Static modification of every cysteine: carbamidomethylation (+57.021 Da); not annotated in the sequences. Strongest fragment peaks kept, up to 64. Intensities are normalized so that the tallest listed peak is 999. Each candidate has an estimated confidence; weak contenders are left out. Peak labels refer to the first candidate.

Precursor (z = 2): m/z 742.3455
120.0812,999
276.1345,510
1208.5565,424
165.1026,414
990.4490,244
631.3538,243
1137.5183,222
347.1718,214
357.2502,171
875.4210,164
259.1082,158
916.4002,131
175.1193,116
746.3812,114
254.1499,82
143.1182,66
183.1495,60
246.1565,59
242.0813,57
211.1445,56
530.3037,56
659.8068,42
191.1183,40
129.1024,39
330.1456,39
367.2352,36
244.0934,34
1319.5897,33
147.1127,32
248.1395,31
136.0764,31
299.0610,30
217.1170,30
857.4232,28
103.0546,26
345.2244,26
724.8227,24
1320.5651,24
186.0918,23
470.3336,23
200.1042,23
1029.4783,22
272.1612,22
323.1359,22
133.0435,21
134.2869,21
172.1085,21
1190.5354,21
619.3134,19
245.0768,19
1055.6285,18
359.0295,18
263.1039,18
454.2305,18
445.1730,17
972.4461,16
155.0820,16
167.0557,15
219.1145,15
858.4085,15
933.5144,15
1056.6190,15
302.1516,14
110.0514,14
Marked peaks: 175.1193 is y(1); 246.1565 is y(2); 345.2244 is y(3); 530.3037 is y(5); 631.3538 is y(6); 746.3812 is y(7); 875.4210 is y(8); 990.4490 is y(9); 1137.5183 is y(10); 1208.5565 is y(11); 276.1345 is b(2); 347.1718 is b(3); 972.4461 is y(9)-H2O; 1190.5354 is y(11)-H2O; 1319.5897 is y(12)-NH3; 659.8068 is y(12)-H2O^2+; 259.1082 is b(2)-NH3; 330.1456 is b(3)-NH3; 248.1395 is a(2); 172.1085 is int QA-CO; 191.1183 is int AF-CO; 200.1042 is int QA; 219.1145 is int AF; 245.0768 is int DE; 263.1039 is int FD; 120.0812 is imm F
Candidate: FQAFDEDTGQVAR (99%)
Formula: C64H94N18O23
Calculated mass: 1482.6739 Da
Mass error: +1.7 ppm
Intensity explained: 69%
Cleavages seen: 10 of 12
Order not shown by the fragments: F1-Q2, G9-Q10

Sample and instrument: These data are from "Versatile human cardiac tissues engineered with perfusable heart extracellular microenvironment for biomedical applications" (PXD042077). In terms of species, the sample is from Sus scrofa domesticus. Experimental condition: material: decellularized heart extracellular matrix hydrogel. Proteolysis was carried out with trypsin. The measurements used Q Exactive HF as the mass spectrometer and HCD for fragmentation.